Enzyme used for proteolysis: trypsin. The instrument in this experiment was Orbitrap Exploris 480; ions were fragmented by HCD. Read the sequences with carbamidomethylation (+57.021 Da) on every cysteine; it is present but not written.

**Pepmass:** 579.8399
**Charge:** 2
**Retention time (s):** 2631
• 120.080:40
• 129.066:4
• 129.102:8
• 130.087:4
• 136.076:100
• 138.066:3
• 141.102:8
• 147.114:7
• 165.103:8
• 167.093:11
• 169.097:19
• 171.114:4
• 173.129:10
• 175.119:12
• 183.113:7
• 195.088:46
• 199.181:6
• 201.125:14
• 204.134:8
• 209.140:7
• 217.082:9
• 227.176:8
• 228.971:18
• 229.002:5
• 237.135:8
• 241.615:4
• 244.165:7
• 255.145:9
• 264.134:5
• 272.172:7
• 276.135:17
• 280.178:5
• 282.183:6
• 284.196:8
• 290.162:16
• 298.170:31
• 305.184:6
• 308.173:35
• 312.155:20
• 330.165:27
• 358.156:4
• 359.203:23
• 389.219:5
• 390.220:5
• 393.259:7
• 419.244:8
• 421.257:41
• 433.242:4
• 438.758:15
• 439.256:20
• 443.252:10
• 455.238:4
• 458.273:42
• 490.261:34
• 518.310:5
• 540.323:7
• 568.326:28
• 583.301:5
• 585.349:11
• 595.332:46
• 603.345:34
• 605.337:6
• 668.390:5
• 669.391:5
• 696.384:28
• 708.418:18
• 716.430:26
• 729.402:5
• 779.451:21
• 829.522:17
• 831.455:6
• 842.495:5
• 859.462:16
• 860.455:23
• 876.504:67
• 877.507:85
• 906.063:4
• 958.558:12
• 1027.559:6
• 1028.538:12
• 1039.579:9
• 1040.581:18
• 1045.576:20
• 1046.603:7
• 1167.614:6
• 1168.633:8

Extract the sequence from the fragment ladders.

Precursor (2+) at m/z 579.8399: neutral mass 1157.665 Da.

Starting from water plus a proton (19.018), the y series reads from the C-terminus:
y1 147.114: +128.096 = K
y3 305.184: +158.070 = a gap consistent with A + S, or G + T
y(n) 433.242: +128.058 = a gap consistent with Q, or A + G
y(n) 490.261: +57.019 = G
y(n) 603.345: +113.084 = L/I
y(n) 716.430: +113.085 = L/I
y(n) 829.522: +113.092 = L/I
y(n) 958.558: +129.036 = E
y(n) 1045.576: +87.018 = S
Final y -> MH+: 113.10 = L/I

b series, reading in from the N-terminus, initial value a proton (1.007):
b2 201.125: +200.118 = a gap consistent with L/I + S, or T + V
b3 330.165: +129.040 = E
b4 443.252: +113.087 = L/I

Partial sequence: LSELLLG[gap 128.058][gap 158.070]K. Any L could be I.

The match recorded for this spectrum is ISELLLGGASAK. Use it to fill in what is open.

128.058 Da is GA, whose residues add up to 128.059.
158.070 Da is SA, whose residues add up to 158.069.
Its calculated mass is 1157.666 Da, and the precursor gives 1157.665.

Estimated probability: 99%
Annotated peaks:
ion	m/z
y_1-18	129.102
y_1-17	130.087
y_1	147.114
a_2	173.129
b_2-18	183.113
b_2	201.125
internal LLG	284.196
y_3	305.184
b_3-18	312.155
b_3	330.165
y_5	433.242
b_4	443.252
y_6	490.261
y_7	603.345
b_7-18	708.418
y_8	716.430
y_9	829.522
y_10	958.558
y_11-18	1027.559
y_11	1045.576
Probable co-eluting peptide: HGIIFQYPAIHVSPR (3+), giving y_1 175.119, b_2 195.088, y_2 272.172, b_3 308.173, y_3 359.203, b_4 421.257, y_4 458.273, b_5 568.326, y_5 595.332, b_6 696.384, y_7 779.451, y_8 876.504